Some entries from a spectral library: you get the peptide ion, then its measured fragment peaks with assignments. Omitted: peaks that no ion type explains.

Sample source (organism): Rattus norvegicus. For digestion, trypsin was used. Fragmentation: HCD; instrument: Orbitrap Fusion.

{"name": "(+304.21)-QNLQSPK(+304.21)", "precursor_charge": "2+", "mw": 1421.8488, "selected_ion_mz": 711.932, "peakList": [[305.21, 20.4, "tag ion"], [405.28, 12.5, "a1"], [433.27, 45.5, "b1"], [451.32, 26.7, "y1"], [519.32, 7.9, "a2"], [547.32, 37.3, "b2"], [548.37, 100.0, "y2"], [617.39, 4.5, "y3-H2O"], [632.40, 18.5, "a3"], [635.40, 23.3, "y3"], [660.40, 29.8, "b3"], [703.42, 2.7, "prec-NH3 2+"], [745.45, 4.0, "y4-H2O"], [746.44, 9.6, "y4-NH3"], [760.46, 7.1, "a4"], [763.46, 5.1, "y4"], [771.43, 4.0, "b4-NH3"], [788.46, 38.7, "b4"], [847.49, 6.9, "a5"], [857.48, 5.8, "b5-H2O"], [858.46, 2.6, "b5-NH3"], [875.49, 20.6, "b5"], [876.55, 3.6, "y5"], [990.59, 3.9, "y6"]]}
Reliability: 99%

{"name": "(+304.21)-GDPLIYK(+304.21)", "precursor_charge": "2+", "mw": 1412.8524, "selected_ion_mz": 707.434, "peakList": [[136.08, 2.7, "Y immonium"], [183.15, 4.9, "int. PL-CO"], [211.14, 7.4, "int. PL"], [305.21, 14.5, "tag ion"], [324.23, 5.2, "int. PLI"], [326.17, 2.2, "int. DPL"], [334.24, 1.2, "a1"], [362.24, 10.7, "b1"], [439.26, 1.2, "int. DPLI"], [451.32, 37.1, "y1"], [477.26, 100.0, "b2"], [487.29, 1.2, "int. PLIY"], [574.32, 4.2, "b3"], [614.38, 37.0, "y2"], [659.40, 9.5, "a4"], [687.40, 28.5, "b4"], [727.47, 12.9, "y3"], [772.49, 5.5, "a5"], [800.48, 13.6, "b5"], [840.55, 1.6, "y4"], [935.55, 1.2, "a6"], [937.60, 25.5, "y5"], [963.55, 3.5, "b6"]]}
Reliability: 99%

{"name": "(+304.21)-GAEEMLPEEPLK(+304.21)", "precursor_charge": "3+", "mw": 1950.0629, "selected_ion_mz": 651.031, "peakList": [[183.15, 16.2, "int. LP-CO"], [199.11, 43.0, "int. PE-CO"], [209.09, 3.8, "int. PE-H2O"], [211.14, 6.5, "int. LP"], [227.10, 62.9, "int. PE"], [241.08, 5.2, "int. EE-H2O"], [259.09, 5.1, "int. EE"], [305.21, 16.2, "tag ion"], [331.23, 9.8, "y3 2+"], [356.15, 27.7, "int. PEE"], [362.24, 7.1, "b1"], [433.27, 14.7, "b2"], [451.32, 81.7, "y1"], [534.32, 4.2, "a3"], [562.32, 28.8, "b3"], [564.41, 26.0, "y2"], [661.46, 63.4, "y3"], [663.36, 16.7, "a4"], [691.36, 100.0, "b4"], [772.49, 6.8, "y4-H2O"], [790.50, 4.4, "y4"], [794.41, 14.7, "a5"], [822.40, 65.2, "b5"], [907.49, 5.8, "a6"], [935.49, 14.2, "b6"], [1016.59, 5.6, "y6"]]}
Reliability: 99%

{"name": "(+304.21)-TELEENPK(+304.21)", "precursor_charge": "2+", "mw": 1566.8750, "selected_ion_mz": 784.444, "peakList": [[243.13, 1.6, "int. EL"], [305.21, 18.7, "tag ion"], [378.27, 4.0, "a1"], [406.26, 19.5, "b1"], [451.32, 22.4, "y1"], [507.31, 5.7, "a2"], [517.29, 3.6, "y6 2+"], [530.36, 2.8, "y2-H2O"], [535.30, 31.4, "b2"], [548.37, 100.0, "y2"], [620.39, 7.3, "a3"], [644.40, 2.9, "y3-H2O"], [648.39, 17.1, "b3"], [662.42, 12.9, "y3"], [749.44, 3.2, "a4"], [773.45, 2.3, "y4-H2O"], [777.43, 23.1, "b4"], [791.46, 5.5, "y4"], [878.48, 3.5, "a5"], [888.46, 1.9, "b5-H2O"], [902.49, 2.1, "y5-H2O"], [906.47, 16.9, "b5"], [920.50, 2.6, "y5"], [992.52, 5.7, "a6"], [1002.51, 1.8, "b6-H2O"], [1003.49, 1.5, "b6-NH3"], [1020.52, 24.3, "b6"], [1033.58, 2.5, "y6"]]}
Reliability: 99%

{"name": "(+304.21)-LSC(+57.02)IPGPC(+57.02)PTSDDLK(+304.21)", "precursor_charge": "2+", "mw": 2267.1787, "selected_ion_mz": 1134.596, "peakList": [[155.08, 3.9, "int. PG"], [230.10, 4.6, "int. PC(+57.02)-CO"], [252.13, 4.0, "int. PGP"], [258.09, 7.6, "int. PC(+57.02)"], [305.21, 26.4, "tag ion"], [390.30, 24.9, "a1"], [401.17, 4.1, "int. PTSD"], [412.16, 15.0, "int. PGPC(+57.02)"], [418.30, 68.4, "b1"], [451.32, 43.6, "y1"], [477.33, 4.2, "a2"], [487.32, 4.3, "b2-H2O"], [505.33, 40.4, "b2"], [516.19, 6.3, "int. PTSDD"], [564.40, 35.0, "y2"], [610.26, 3.0, "int. PGPC(+57.02)PT"], [637.37, 49.4, "a3"], [647.35, 24.3, "b3-H2O"], [665.36, 100.0, "b3"], [679.43, 20.2, "y3"], [750.45, 42.9, "a4"], [778.44, 27.7, "b4"], [794.46, 4.1, "y4"], [881.49, 7.1, "y5"], [932.52, 5.0, "b6"], [982.54, 3.6, "y6"], [1061.58, 4.8, "y7-H2O"], [1079.59, 24.4, "y7"], [1336.67, 4.9, "y9"], [1393.69, 5.2, "y10"], [1472.73, 7.0, "y11-H2O"], [1490.74, 21.2, "y11"]]}
Reliability: 99%